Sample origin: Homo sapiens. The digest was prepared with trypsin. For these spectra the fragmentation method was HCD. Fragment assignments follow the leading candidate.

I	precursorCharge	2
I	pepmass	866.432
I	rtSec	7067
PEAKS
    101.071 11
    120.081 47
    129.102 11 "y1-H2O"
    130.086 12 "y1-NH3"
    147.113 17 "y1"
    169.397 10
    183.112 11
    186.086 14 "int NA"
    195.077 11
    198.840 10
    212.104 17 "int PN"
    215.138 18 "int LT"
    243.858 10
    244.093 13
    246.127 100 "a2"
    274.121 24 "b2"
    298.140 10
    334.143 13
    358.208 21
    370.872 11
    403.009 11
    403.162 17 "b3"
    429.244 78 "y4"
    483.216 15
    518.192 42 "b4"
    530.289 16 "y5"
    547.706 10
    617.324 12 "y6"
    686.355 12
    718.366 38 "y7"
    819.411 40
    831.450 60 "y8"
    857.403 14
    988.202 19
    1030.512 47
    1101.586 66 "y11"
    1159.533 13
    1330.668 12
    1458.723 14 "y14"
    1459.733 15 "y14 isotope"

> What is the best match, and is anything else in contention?
C[Carbamidomethyl]LEDLGNVLTSTPNAK (confidence 99%)

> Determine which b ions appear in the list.
b2, b3 and b4.

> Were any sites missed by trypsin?
No site was missed.